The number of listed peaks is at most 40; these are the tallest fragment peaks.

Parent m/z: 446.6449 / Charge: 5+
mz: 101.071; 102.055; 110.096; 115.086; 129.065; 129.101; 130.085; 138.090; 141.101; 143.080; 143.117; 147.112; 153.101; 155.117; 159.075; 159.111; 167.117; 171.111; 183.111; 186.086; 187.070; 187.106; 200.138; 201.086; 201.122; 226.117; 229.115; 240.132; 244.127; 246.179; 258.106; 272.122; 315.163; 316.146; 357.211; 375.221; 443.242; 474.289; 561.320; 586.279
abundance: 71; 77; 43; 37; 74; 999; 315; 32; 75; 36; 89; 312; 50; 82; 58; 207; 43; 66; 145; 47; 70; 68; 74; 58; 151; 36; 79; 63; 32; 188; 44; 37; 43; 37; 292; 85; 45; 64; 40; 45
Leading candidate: VAKDAAEKAAESLKGAGASVEVK, probability 90%
Modified residues: none
Error: -5.9 ppm
Cleavages seen: 6 of 22
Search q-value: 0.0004
From protein: Large ribosomal subunit protein bL12 (rplL, P41102)
Residues: 105-127
Taxon: Streptomyces coelicolor
Precursor neutral mass: 2228.188 Da
Order not fixed by the main ion series: V1-A2, K3-A18
Ion assignments: 129.101 (y1-18) | 130.085 (y1-17) | 147.112 (y1) | 357.211 (y3-18) | 246.179 (y2) | 143.117 (a2) | 375.221 (y3) | 102.055 (Imm-E) | 141.101 (b3-18^2) | 171.111 (b2) | 474.289 (y4) | 153.101 (b2-18) | 186.086 (internal GAG) | 443.242 (precursor-17^5) | 258.106 (internal DAA) | 315.163 (internal AKD) | 561.320 (y5) | 316.146 (internal SVE) | 272.122 (internal AAE)

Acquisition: Sample organism: Streptomyces coelicolor A3(2). The sample: strain: A3(2); material: 70S ribosome fraction; genotype: wblC deletion mutant; treatment: tetracycline; dose: 0.25 µg/ml; time: 2 h. The protein sample was treated with trypsin for digestion. Spectra from Q Exactive, fragmentation method HCD.